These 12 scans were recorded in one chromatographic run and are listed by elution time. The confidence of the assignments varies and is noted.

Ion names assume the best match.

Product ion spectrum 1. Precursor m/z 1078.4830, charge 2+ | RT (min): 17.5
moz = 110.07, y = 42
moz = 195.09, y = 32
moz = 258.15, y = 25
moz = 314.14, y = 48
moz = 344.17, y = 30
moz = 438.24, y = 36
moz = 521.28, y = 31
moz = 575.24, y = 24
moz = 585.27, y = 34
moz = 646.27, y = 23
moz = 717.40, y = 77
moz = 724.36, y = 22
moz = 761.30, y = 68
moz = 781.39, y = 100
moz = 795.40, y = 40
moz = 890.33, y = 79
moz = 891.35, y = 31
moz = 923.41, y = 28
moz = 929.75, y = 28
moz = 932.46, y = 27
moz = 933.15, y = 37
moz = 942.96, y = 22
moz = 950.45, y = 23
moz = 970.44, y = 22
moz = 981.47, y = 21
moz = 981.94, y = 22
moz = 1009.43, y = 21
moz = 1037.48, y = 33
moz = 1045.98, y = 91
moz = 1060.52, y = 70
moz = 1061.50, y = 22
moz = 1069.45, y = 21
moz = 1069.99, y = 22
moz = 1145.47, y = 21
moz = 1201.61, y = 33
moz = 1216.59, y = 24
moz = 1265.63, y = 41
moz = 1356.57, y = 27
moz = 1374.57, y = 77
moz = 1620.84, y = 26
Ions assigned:
110.07,H immonium
195.09,b2
258.15,y2-NH3
314.14,b3-H2O
344.17,int PVM(ox)
438.24,y3
521.28,y4-CH4SO
575.24,b5
585.27,y4
646.27,b6
717.40,y6-CH4SO
761.30,b7
781.39,y6
890.33,b8
1045.98,parent-CH4SO++
1069.45,parent-NH3++
1145.47,b11
1265.63,y11
1356.57,b13-H2O
1374.57,b13
Proposed sequence: HGHNEADEPSATQPVM(ox)YQK picked at isotope +1
ID confidence: 0.99
Competing matches: n/a
Modifications: oxidation on M16
Share of listed intensity explained: 62%
Residues whose order the peaks leave open: H1-G2, H3-E5, P9-A11, T12-Q13, P14-V15, Y17-K19

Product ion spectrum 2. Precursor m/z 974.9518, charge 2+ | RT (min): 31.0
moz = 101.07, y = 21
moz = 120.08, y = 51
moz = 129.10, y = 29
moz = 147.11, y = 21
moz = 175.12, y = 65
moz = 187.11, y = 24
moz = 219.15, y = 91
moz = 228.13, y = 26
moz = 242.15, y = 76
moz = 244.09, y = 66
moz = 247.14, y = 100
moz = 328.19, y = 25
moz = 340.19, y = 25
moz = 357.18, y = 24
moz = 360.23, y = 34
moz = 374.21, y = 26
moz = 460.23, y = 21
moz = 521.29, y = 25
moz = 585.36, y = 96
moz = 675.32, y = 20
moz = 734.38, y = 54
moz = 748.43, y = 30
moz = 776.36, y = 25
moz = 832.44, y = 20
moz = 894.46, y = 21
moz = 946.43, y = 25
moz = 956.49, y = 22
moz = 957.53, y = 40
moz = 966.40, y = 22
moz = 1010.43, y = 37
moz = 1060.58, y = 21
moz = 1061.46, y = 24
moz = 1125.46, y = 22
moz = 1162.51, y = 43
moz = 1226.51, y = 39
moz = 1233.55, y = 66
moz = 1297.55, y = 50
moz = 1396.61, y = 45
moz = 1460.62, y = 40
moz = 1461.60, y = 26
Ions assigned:
101.07,Q immonium
120.08,F immonium
175.12,y1
219.15,a2
247.14,b2
360.23,b3
460.23,y4
675.32,y6
946.43,y9-CH4SO
1010.43,y9
1061.46,y10-CH4SO
1125.46,y10
1162.51,y11-CH4SO
1226.51,y11
1233.55,y12-CH4SO
1297.55,y12
1396.61,y13-CH4SO
1460.62,y13
Proposed sequence: FVLQYATDSM(ox)TSQNNGR picked at isotope +1
ID confidence: 0.99
Competing matches: n/a
Modifications: oxidation on M10
Share of listed intensity explained: 52%
Residues whose order the peaks leave open: F1-V2, S9-T11, S12-Q13, N14-G16

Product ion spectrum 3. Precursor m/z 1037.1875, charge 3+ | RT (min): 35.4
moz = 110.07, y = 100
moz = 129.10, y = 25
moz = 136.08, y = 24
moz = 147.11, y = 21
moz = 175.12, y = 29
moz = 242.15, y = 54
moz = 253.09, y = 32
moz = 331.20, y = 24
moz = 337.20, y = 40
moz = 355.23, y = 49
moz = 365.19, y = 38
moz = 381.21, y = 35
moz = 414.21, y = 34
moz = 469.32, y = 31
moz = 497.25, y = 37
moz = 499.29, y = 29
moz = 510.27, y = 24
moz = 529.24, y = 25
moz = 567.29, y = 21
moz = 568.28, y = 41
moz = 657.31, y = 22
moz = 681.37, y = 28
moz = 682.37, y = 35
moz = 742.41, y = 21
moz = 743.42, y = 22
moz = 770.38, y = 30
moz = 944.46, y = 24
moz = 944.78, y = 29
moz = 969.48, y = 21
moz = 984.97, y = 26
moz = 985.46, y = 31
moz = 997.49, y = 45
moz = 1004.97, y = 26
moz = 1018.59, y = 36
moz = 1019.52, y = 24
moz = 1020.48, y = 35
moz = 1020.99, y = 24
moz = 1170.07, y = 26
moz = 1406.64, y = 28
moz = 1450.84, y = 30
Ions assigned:
110.07,H immonium
136.08,Y immonium
175.12,y1
242.15,int AGI
414.21,b3
510.27,y4
529.24,b4
657.31,b6
770.38,b7
944.46,y27+++
969.48,b9
984.97,y18++
1020.48,y19++
1406.64,y12
Proposed sequence: IYHDAGIAQVAPVATGHGYTQQGFDTSFR picked at isotope +2
ID confidence: 0.90
Competing matches: n/a
Modifications: none
Share of listed intensity explained: 37%
Residues whose order the peaks leave open: I1-Y2, A5-G6, A8-Q9, P12-H17, G18-D25, T26-F28

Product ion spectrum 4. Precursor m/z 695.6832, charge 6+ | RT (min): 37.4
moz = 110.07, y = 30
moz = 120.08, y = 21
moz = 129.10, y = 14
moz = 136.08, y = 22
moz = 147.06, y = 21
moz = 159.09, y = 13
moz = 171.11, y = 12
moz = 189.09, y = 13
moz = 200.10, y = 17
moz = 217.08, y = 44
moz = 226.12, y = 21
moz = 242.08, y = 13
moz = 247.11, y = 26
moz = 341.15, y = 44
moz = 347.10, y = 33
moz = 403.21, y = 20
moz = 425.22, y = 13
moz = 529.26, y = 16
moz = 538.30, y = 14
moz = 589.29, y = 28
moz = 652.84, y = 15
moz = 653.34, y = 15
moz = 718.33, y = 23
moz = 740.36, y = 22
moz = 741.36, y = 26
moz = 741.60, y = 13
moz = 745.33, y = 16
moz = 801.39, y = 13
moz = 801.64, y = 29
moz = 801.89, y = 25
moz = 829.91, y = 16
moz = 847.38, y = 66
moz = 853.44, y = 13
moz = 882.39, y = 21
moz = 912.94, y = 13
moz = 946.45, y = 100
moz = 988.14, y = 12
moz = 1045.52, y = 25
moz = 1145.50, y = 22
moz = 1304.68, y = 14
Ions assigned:
110.07,H immonium
129.10,y1-H2O
136.08,Y immonium
189.09,a2
200.10,int GAA
217.08,b2
403.21,y10+++
425.22,int PQGAA
529.26,y4
538.30,int PQGAAI
652.84,y11++
653.34,y11++ isotope
740.36,b8
741.36,b8 isotope
745.33,y6
853.44,b9
882.39,y7
1304.68,y11
Proposed sequence: TDVPQGAAILGAISGAHHVHQM(ox)AEHYGVPVILHTDHC(pam)AK picked at isotope +1
ID confidence: 0.50
Competing matches: TDVPQGAAILGAISGAHHVHQ(deam)M(ox)AEHYGVPVILHTDHC(pam)AK 0.05; other 0.45
Deamidation and a 13C precursor both add about 1 Da.

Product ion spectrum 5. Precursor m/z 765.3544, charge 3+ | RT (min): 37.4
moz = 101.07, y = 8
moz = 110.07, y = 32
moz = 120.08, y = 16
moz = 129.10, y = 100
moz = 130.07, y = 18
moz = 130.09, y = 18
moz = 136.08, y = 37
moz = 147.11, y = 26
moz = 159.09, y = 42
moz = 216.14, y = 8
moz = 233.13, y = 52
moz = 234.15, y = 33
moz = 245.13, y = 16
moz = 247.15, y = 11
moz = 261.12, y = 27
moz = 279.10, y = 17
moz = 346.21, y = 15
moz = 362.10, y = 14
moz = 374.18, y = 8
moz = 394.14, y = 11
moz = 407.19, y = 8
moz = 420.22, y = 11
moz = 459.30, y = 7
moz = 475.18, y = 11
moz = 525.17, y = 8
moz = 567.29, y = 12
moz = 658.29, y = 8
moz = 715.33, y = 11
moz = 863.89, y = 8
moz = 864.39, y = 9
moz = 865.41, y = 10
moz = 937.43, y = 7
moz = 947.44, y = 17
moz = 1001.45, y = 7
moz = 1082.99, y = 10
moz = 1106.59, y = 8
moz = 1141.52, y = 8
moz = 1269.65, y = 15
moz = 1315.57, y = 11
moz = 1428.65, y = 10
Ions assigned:
101.07,Q immonium
110.07,H immonium
120.08,F immonium
129.10,y1-H2O
130.09,y1-NH3
136.08,Y immonium
147.11,y1
159.09,W immonium
216.14,y2-H2O
234.15,y2
279.10,int YD
362.10,int DMD
407.19,b3
420.22,y3
475.18,int DMDL
525.17,int YDMD
567.29,y4
658.29,y10++
863.89,b14++
864.39,b14++ isotope
865.41,b7
937.43,b15++
947.44,y7
1001.45,y16++
1082.99,y17++
1141.52,y9
1315.57,y10
1428.65,y11
Proposed sequence: KYDMDLVLC(pam)GHHQDFWSK picked at isotope +1
ID confidence: 0.99
Competing matches: n/a
Modifications: propionamide on C9
Share of listed intensity explained: 72%
Residues whose order the peaks leave open: M4-V7, G10-H11, H12-D14

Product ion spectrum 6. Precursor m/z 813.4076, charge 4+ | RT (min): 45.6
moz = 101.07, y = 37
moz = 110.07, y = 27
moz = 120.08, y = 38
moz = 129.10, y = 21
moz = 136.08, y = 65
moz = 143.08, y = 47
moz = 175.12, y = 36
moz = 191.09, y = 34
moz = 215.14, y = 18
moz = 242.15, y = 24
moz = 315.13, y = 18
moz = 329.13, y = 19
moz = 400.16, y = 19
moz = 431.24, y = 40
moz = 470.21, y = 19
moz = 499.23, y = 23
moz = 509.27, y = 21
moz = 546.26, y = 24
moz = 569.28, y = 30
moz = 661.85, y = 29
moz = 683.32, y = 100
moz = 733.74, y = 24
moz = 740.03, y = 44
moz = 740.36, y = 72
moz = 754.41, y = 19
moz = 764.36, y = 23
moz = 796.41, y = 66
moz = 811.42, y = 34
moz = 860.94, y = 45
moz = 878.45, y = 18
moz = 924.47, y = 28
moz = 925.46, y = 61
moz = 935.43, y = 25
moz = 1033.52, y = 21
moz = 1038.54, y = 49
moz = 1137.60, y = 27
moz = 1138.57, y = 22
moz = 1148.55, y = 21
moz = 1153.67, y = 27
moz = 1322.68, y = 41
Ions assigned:
101.07,Q immonium
110.07,H immonium
120.08,F immonium
136.08,Y immonium
175.12,y1
242.15,int LQ
315.13,int AQD
431.24,y4
470.21,b5
546.26,y5
569.28,b6
661.85,y12++
683.32,b7
796.41,b8
811.42,y15++
924.47,b9
1038.54,y9
1137.60,y10
1322.68,y12
Proposed sequence: GHAGFVNLQAQDYQVDALGQVIELHDAGQR picked at isotope +1
ID confidence: 0.85
Competing matches: other 0.15
Modifications: none
Share of listed intensity explained: 54%
Residues whose order the peaks leave open: G1-F5, A10-V15, D16-L18, G19-Q20, I22-H25, A27-Q29

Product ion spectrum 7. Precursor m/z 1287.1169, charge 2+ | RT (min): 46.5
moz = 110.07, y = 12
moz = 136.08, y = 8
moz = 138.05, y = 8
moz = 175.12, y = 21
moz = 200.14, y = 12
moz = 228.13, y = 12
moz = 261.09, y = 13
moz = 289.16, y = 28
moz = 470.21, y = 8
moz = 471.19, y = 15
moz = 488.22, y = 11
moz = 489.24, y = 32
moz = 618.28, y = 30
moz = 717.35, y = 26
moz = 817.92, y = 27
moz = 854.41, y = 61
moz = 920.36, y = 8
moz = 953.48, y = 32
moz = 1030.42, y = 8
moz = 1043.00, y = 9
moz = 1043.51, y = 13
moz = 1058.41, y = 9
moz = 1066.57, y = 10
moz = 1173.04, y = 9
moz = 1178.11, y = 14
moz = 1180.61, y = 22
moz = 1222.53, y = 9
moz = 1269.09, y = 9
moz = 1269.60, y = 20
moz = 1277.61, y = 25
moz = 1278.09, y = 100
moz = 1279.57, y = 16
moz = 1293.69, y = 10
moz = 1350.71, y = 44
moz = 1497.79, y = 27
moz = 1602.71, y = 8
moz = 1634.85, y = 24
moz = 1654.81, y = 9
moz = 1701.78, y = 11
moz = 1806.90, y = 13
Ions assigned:
110.07,H immonium
175.12,y1
200.14,a2
228.13,b2
261.09,int ME
289.16,y2
470.21,b4-H2O
471.19,b4-NH3
488.22,b4
489.24,y4
618.28,y5
717.35,y6
817.92,y14++
854.41,y7
920.36,b8-H2O
953.48,y8
1043.00,y18++
1058.41,b9-NH3
1066.57,y9
1173.04,y20++
1180.61,y10
1277.61,parent-H2O++
1278.09,parent-NH3++
1293.69,y11
1350.71,y12
1497.79,y13
1602.71,b14-NH3
1634.85,y14
1701.78,b15-NH3
1806.90,y16
Proposed sequence: QVMEMFGDHFGLNIVHVEAENR picked at isotope +1
ID confidence: 0.99
Competing matches: n/a
Modifications: none
Share of listed intensity explained: 85%
Residues whose order the peaks leave open: Q1-V2, M3-E4, M5-F6, G7-D8, A19-E20

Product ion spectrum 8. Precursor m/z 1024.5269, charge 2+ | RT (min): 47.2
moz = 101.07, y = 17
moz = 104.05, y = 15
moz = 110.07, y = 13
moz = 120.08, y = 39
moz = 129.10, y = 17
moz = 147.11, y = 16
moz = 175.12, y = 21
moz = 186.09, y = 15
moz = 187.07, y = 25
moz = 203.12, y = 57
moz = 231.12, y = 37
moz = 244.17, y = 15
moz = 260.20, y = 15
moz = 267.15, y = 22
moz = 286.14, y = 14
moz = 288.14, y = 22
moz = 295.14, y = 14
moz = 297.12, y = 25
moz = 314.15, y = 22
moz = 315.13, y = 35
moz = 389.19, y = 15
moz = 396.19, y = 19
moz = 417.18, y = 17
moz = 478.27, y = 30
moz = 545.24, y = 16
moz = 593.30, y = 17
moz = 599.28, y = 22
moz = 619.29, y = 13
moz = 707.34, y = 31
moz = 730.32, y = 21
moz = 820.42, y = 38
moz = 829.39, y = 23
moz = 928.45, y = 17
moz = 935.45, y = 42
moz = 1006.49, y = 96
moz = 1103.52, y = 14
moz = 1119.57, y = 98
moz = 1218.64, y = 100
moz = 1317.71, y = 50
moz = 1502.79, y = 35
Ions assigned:
101.07,Q immonium
104.05,M immonium
129.10,y1-H2O
147.11,y1
186.09,int QG
187.07,int GE
203.12,a2
231.12,b2
260.20,y2
286.14,int VGE
288.14,b3
297.12,int GEQ-H2O
314.15,int QGQ
315.13,int GEQ
389.19,a4
417.18,b4
478.27,y4
545.24,b5
593.30,y5
707.34,y6
730.32,b7
820.42,y7
829.39,b8
928.45,b9
935.45,y8
1006.49,y9
1119.57,y10
1218.64,y11
1317.71,y12
1502.79,y14
Proposed sequence: MVGEQGQVVLADINDSMLK picked at isotope +1
ID confidence: 0.90
Competing matches: n/a
Modifications: none
Share of listed intensity explained: 84%
Residues whose order the peaks leave open: M1-V2, G6-Q7, S16-M17

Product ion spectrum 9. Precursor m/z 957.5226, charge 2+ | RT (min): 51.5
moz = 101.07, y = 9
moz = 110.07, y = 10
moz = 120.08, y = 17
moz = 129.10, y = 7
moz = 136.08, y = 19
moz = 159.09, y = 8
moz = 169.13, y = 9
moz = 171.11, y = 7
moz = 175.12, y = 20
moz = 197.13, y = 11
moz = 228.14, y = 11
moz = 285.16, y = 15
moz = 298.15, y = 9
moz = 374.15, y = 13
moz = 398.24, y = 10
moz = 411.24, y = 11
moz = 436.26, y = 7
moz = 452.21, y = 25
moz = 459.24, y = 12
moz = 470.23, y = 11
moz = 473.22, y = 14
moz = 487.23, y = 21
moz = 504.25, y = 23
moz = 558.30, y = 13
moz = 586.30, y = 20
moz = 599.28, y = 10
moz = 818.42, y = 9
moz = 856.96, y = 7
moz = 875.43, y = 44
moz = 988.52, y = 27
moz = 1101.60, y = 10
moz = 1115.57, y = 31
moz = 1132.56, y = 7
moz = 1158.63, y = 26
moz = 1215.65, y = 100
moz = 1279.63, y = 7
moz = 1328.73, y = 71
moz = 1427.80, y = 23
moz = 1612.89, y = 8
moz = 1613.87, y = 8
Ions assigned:
171.11,int IG
175.12,y1
228.14,int IGG
285.16,int LGN
398.24,int LLGN
459.24,a6
487.23,b6
504.25,y6
558.30,a7
586.30,b7
818.42,y9
875.43,y10
988.52,y11
1101.60,y12
1158.63,y13
1215.65,y14
1328.73,y15
1427.80,y16
Proposed sequence: GMIGGAVIGGLLGNTVGGGTGR
ID confidence: 0.99
Competing matches: n/a
Modifications: none
Share of listed intensity explained: 64%
Residues whose order the peaks leave open: G1-A6, N14-V16, G17-G21

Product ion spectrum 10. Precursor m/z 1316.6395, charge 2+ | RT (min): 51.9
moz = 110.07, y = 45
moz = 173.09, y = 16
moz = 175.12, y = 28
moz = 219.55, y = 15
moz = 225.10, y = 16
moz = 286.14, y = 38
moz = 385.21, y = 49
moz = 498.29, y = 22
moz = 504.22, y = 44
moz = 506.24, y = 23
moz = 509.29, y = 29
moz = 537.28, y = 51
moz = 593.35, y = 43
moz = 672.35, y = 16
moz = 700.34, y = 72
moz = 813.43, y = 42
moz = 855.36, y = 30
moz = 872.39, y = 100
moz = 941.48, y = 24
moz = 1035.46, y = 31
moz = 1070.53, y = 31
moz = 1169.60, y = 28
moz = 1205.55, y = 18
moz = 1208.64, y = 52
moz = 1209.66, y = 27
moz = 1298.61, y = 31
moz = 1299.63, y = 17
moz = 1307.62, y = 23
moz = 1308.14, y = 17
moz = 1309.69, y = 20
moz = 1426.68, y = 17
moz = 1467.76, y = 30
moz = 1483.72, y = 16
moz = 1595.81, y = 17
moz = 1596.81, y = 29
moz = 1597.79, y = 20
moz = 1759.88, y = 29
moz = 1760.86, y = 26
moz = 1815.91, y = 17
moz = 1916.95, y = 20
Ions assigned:
110.07,H immonium
173.09,b2
225.10,int HS
504.22,y4
506.24,int PAAEH
509.29,a5
537.28,b5
672.35,a6
700.34,b6
813.43,b7
855.36,y8-NH3
872.39,y8
941.48,b8
1035.46,y9
1070.53,b9
1169.60,b10
1205.55,y11
1307.62,parent-NH3++
1426.68,b12
1483.72,b13
1596.81,b14
1759.88,b15
Proposed sequence: TAVQHYIQEVEQGLYPAAEHSFN picked at isotope +1
ID confidence: 0.99
Competing matches: n/a
Modifications: none
Share of listed intensity explained: 60%
Residues whose order the peaks leave open: T1-A2, V3-H5, E11-Q12, P16-E19, H20-N23

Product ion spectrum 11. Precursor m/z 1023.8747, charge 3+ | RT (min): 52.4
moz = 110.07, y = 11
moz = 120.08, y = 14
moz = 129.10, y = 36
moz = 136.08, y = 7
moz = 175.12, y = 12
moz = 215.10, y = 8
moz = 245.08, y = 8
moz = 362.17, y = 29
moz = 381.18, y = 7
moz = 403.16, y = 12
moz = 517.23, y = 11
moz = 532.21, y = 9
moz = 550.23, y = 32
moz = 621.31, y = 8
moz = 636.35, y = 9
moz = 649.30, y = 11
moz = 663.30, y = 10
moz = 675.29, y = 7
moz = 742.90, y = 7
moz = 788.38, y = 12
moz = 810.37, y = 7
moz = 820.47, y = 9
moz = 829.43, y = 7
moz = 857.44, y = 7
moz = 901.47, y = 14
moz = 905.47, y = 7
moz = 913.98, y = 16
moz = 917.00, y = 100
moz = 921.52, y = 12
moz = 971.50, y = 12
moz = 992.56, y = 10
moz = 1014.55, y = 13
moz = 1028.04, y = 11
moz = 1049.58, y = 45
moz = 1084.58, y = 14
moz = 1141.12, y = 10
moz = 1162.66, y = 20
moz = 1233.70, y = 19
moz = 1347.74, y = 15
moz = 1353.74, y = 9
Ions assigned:
110.07,H immonium
136.08,Y immonium
175.12,y1
517.23,b5
636.35,y5
675.29,b7
742.90,y14++
788.38,b8
820.47,y7
857.44,y17++
901.47,b9
905.47,y18-NH3++
913.98,y18++
921.52,y8
971.50,y19++
992.56,y9
1014.55,b10
1028.04,y20++
1049.58,y10
1084.58,y21++
1141.12,y22++
1162.66,y11
1233.70,y12
1347.74,y13
Proposed sequence: TDKGDSALLLIDLGN(deam)GHNALGATALAQVYR picked at isotope +1
ID confidence: 0.90
Competing matches: n/a
Modifications: deamidation on N15
Share of listed intensity explained: 50%
Residues whose order the peaks leave open: T1-D5, S6-A7, G14-G16, A24-L25, A26-Y29

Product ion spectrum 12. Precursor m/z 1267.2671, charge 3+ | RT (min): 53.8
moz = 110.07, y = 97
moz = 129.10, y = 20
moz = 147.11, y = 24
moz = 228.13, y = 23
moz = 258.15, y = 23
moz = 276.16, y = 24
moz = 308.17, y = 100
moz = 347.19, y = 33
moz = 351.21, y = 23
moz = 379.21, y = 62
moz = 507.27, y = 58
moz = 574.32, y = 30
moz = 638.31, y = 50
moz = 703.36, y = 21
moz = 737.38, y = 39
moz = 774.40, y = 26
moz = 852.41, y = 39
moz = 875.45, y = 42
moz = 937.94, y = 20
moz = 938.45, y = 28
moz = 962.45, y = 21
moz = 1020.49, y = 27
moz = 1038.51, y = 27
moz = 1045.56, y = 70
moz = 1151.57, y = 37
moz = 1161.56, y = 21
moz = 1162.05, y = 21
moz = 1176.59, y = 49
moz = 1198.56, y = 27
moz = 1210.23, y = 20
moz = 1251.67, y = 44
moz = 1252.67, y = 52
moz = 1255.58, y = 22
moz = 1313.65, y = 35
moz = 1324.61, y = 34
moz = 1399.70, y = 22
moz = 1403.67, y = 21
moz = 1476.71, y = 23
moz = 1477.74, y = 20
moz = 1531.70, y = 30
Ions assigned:
110.07,H immonium
129.10,y1-H2O
147.11,y1
228.13,int NL
258.15,y2-H2O
276.16,y2
308.17,b3
347.19,y3
351.21,a4
379.21,b4
507.27,b5
574.32,y5
638.31,b6
703.36,y6
737.38,b7
774.40,y7
852.41,b8
875.45,y8
937.94,b17++
938.45,b17++ isotope
962.45,y17++
1020.49,b10-H2O
1038.51,b10
1045.56,y10
1176.59,y11
1255.58,y22++
1313.65,y12
1403.67,b13
1476.71,y13
Proposed sequence: LGHAQMVDSVIHDGLWDAFNDYHMGITAENLAEK picked at isotope +2
ID confidence: 0.90
Competing matches: LGHAQMVDSVIHDGLWDAFN(deam)DYHMGITAENLAEK picked at isotope +1 0.05
Deamidation and a 13C precursor both add about 1 Da.
Modifications: none
Share of listed intensity explained: 77%
Residues whose order the peaks leave open: L1-H3, S9-V10, I11-H12, G14-D17, A18-D21, G25-I26, N30-L31

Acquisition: The peptides result from digestion with trypsin. Instrument of acquisition: Q Exactive.